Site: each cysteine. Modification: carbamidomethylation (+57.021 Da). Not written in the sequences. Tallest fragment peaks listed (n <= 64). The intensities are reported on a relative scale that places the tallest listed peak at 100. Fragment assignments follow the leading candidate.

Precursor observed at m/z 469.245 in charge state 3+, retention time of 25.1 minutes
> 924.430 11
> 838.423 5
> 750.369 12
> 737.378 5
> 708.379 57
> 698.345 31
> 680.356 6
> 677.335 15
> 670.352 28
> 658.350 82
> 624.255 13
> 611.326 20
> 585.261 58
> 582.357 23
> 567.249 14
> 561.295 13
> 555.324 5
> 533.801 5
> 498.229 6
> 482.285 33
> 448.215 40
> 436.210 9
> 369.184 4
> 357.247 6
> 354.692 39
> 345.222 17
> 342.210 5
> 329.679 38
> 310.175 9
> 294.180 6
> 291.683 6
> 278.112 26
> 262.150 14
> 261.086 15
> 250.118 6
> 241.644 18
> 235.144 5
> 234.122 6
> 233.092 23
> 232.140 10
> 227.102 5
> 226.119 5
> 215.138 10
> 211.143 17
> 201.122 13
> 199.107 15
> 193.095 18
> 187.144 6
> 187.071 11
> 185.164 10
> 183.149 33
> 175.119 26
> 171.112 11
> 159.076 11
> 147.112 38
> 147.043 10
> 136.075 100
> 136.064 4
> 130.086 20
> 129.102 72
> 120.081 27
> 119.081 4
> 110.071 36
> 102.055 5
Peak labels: 585.261 [b5] | 708.379 [y6] | 354.692 [y6^2] | 110.071 [imm. H] | 482.285 [y4] | 698.345 [b6] | 670.352 [a6] | 175.119 [y1] | 611.326 [y5] | 241.644 [y4^2] | 345.222 [y3] | 567.249 [b5-18] | 924.430 [b8] | 232.140 [y2] | 498.229 [b4] | 102.055 [imm. E] | 369.184 [b3]
Peptide matches:
1. RPDESIPEHIGR | 0.99
Mods: none
Elemental formula: C59H96N20O20
Theoretical neutral mass: 1404.7110 Da
Intensity explained: 33%
Bond coverage: 9 of 11
Observed mass: 1404.713 Da
Order not shown by the fragments: R1-D3

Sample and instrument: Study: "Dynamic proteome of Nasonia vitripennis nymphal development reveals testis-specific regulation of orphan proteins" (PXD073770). The sample was taken from Nasonia vitripennis. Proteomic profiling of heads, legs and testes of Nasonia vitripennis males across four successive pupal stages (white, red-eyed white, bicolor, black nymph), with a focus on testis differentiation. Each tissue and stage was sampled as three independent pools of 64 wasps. The protein sample was treated with trypsin for digestion. Data were collected on Q Exactive HF.